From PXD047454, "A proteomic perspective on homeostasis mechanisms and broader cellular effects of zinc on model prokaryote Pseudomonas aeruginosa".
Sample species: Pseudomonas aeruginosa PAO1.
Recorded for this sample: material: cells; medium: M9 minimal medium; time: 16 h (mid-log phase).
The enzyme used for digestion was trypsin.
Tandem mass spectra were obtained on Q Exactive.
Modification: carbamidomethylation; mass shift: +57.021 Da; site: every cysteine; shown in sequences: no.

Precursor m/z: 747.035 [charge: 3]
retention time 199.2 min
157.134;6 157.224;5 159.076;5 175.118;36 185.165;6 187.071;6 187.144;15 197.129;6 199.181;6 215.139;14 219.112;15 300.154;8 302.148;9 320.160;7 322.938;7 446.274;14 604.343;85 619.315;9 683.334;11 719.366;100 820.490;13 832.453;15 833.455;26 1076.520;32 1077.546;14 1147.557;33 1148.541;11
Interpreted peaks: 719.37 (y7), 604.34 (y6), 175.12 (y1), 1147.56 (y11), 1076.52 (y10), 187.14 (internal TL-CO), 219.11 (b2), 832.45 (y8), 215.14 (internal TL), 446.27 (y4), 619.32 (b6), 302.15 (b3-H2O), 300.15 (internal EGL), 320.16 (b3), 197.13 (internal TL-H2O), 187.07 (internal EG), 159.08 (internal GT)
Suggested sequence: FATEGLMQTLADELDGTSAIR, 0.99
Molecular formula: C95H155N25O35S
Calculated monoisotopic mass: 2238.0838 Da
Backbone bonds with an ion: 10 of 20